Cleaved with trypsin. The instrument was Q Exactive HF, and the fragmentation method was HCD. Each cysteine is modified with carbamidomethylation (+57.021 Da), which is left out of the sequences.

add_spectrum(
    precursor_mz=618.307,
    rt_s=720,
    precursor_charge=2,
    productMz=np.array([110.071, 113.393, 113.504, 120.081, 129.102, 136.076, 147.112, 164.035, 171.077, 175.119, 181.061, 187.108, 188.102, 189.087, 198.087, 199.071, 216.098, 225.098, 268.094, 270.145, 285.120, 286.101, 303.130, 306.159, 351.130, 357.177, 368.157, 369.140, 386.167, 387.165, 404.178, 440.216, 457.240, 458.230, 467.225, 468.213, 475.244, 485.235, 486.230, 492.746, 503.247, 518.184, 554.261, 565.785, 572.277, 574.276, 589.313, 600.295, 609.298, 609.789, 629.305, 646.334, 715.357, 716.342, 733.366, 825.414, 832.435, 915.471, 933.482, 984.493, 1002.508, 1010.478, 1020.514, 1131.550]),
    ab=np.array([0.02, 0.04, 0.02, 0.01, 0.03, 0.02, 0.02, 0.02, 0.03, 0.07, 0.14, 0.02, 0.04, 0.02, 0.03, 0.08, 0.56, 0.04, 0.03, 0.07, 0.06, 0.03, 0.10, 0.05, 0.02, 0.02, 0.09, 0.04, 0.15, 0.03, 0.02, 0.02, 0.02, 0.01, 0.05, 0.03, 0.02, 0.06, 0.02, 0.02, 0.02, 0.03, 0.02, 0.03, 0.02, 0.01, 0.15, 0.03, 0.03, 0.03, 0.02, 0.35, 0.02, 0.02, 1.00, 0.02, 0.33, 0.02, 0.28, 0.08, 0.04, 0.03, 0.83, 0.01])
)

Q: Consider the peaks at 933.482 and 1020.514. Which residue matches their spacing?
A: A gap of 87.032 fits serine (S), residue mass 87.032.

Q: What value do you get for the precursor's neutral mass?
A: 1234.599 Da; that is (m/z − 1.00728) times 2.

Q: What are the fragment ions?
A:
175.119  y1 +R
306.159  y2 +M
589.313  y5 +PSV
646.334  y6 +G
733.366  y7 +S
832.435  y8 +V
933.482  y9 +T
1020.514  y10 +S
216.098  b2 +SQ
303.130  b3 +S
404.178  b4 +T
503.247  b5 +V
629.305  y6-NH3
715.357  y7-H2O
716.342  y7-NH3
915.471  y9-H2O
1002.508  y10-H2O
1131.550  y11-NH3
565.785  y11-H2O^2+
198.087  b2-H2O
199.071  b2-NH3
285.120  b3-H2O
286.101  b3-NH3
386.167  b4-H2O
485.235  b5-H2O
188.102  a2
609.298  prec-H2O^2+
609.789  prec-NH3^2+
171.077  internal ST-H2O
187.108  internal VS
189.087  internal ST

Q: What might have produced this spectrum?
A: SQSTVSGPSVMR 99%

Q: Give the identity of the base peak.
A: m/z 733.366: y7, the last 7 residues (SGPSVMR), charge 1+.

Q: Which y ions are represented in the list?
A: y1, y2, y5, y6, y7, y8, y9 and y10.

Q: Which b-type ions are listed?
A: b2, b3, b4 and b5.

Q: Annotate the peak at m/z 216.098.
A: The peak at m/z 216.098 belongs to b2, i.e. the first 2 residues (SQ), charge 1+.